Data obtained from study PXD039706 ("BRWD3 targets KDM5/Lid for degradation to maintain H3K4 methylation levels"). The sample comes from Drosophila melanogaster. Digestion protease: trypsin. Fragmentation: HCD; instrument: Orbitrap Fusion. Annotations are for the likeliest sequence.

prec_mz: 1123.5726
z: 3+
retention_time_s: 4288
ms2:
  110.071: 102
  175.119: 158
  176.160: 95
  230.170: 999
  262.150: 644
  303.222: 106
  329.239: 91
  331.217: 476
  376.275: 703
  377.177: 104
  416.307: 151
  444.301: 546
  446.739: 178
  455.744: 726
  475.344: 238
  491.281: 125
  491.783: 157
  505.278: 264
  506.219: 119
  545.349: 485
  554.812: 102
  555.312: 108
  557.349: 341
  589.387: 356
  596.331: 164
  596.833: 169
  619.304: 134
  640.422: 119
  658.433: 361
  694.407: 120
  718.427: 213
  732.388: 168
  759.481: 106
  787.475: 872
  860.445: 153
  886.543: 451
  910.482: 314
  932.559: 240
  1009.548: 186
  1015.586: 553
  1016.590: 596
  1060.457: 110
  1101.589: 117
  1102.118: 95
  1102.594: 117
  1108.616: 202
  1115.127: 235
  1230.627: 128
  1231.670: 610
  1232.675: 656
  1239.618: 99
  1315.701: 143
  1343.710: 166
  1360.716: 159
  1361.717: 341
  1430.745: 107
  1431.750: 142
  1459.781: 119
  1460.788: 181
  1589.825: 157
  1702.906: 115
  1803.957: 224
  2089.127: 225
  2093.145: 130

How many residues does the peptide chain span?
Number of residues: 27.

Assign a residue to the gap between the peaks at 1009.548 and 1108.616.
A residue mass of 99.068, that of valine (V), matches the observed gap of 99.068.

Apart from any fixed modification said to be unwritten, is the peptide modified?
Yes, modified as follows: a TMT 6/10/11-plex tag on the N-terminus.

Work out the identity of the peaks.
230.170 (tag ion), 455.744 (b6²⁺), 262.150 (y2), 557.349 (b3), 910.482 (b6), 505.278 (b7²⁺), 1108.616 (b8), 1009.548 (b7), 446.739 (b6-H2O²⁺), 596.833 (b9-H2O²⁺ iso1), 732.388 (y6), 1343.710 (y11), 596.331 (b9-H2O²⁺), 175.119 (y1), 860.445 (y7), 1431.750 (y12 iso1), 619.304 (y5), 1230.627 (y10), 694.407 (b4), 506.219 (y4), 1102.594 (y9 iso1), 1101.589 (y9), 555.312 (b8²⁺ iso1), 1430.745 (y12), 377.177 (y3), 554.812 (b8²⁺), 110.071 (immonium H), 329.239 (b1)

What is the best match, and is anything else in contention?
[TMT6plex]-VIDHTDVVTETQNEQSLEQIQLLEDSR (prob. 99%)

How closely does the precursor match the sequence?
The m/z should be 1123.5721 in theory, so the error is +0.4 ppm.